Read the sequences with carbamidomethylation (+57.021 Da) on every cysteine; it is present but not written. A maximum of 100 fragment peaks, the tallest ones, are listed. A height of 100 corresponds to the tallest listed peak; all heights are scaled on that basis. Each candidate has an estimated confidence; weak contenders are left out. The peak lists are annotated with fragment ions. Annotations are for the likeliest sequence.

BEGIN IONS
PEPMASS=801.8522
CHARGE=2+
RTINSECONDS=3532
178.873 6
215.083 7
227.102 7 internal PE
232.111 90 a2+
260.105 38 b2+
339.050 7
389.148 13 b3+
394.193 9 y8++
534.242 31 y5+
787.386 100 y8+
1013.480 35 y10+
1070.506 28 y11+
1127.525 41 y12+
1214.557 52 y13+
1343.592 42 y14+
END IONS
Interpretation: CVESGGPEPGVGCAGR[Methyl]
Reliability: outside chance, 35%
Lower-ranked matches: none
Observed mass: 1601.690 Da

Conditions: The digesting enzyme was trypsin. The mass spectrometer used for acquisition was Q Exactive HF.